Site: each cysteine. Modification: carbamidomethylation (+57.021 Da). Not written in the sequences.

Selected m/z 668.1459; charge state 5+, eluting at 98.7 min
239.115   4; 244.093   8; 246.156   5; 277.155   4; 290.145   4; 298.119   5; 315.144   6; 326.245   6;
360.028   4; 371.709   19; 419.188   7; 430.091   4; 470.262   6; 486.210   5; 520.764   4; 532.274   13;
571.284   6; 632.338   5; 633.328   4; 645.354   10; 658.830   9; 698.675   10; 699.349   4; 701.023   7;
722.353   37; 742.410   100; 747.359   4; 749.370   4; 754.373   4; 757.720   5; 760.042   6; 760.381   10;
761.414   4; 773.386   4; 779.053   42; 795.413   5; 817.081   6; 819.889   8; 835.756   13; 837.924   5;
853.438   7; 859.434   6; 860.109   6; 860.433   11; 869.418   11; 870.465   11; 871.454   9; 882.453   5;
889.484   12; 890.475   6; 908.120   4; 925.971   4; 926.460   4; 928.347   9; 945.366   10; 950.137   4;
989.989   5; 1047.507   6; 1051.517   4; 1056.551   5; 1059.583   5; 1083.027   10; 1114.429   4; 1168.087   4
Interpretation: VLIYGAGSAGLGIADQIVNHM[Oxidation]VTHGVDKEEAR
Probability: 0.99
Lower-ranked matches: nothing close
Mods: oxidation on M21; Mass error: -0.0 ppm; Matched intensity: 39%; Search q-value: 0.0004; Taxon: Saccharomyces cerevisiae; Measured neutral mass: 3335.693 Da; Order not fixed by the main ion series: V1-I3, G5-S8, N19-V22, H24-V26, K28-E30, A31-R32
Peak labels: 779.053 y(21) 3+, 722.353 y(19) 3+, 835.756 y(23) 3+, 889.484 b(10), 869.418 y(15) 2+, 1083.027 y(19) 2+, 698.675 y(18) 3+, 760.381 y(20) 3+ 13C, 819.889 y(14) 2+, 1047.507 y(18) 2+, 571.284 y(10) 2+, 859.434 y(24) 3+, 326.245 b(3), 760.042 y(20) 3+, 632.338 y(5), 246.156 y(2), 989.989 y(17) 2+, 1059.583 b(12), 1168.087 y(21) 2+, 925.971 y(16) 2+, 950.137 y(28) 3+, 747.359 y(6), 761.414 b(8), 520.764 y(9) 2+

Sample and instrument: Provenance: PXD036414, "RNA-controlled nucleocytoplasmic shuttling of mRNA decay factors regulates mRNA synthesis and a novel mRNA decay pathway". The origin of the sample is Saccharomyces cerevisiae. Sample details: treatment: anti-FLAG pull-down (bait Xrn1-FLAG); extract: SDS-PAGE in-gel tryptic digest. The sample was digested using trypsin. Data were collected with HCD fragmentation on Q Exactive.